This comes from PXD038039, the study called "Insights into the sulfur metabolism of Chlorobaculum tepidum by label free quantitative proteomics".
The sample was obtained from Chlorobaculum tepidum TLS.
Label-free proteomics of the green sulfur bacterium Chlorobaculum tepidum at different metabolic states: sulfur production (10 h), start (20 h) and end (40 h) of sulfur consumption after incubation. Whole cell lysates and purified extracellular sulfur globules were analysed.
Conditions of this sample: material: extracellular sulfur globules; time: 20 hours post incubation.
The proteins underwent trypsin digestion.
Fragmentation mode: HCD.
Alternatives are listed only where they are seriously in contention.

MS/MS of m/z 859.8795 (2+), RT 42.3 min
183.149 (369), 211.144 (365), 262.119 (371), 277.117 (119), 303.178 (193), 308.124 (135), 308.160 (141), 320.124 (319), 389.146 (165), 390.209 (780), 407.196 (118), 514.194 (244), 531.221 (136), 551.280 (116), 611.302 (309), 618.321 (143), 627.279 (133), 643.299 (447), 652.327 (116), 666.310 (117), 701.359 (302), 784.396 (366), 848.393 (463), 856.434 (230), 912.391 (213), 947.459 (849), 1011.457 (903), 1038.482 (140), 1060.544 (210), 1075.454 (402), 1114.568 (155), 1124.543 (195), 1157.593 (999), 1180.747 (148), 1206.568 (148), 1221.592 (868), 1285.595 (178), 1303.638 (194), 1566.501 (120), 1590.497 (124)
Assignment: DGFNPLYM[+15.9949]M[+15.9949]LDSGAR
Confidence: 0.99
Modifications: oxidation on M8 and oxidation on M9; Monoisotopic mass: 1717.7440 Da; Explained intensity: 52%; Taxon: Chlorobaculum tepidum; Observed mass: 1717.744 Da; Stretches of unproven order: D1-F3, L10-D11, G13-R15
Peak assignments: 303.178: y3; 320.124: b3; 390.209: y4; 514.194: b5-NH3; 531.221: b5; 611.302: y11-CH4SO++; 618.321: y6; 627.279: b6-NH3; 643.299: y11++; 701.359: y7-CH4SO; 848.393: y8-CH4SO; 912.391: y8; 1011.457: y9-CH4SO; 1075.454: y9; 1124.543: y10-CH4SO; 1221.592: y11-CH4SO; 1285.595: y11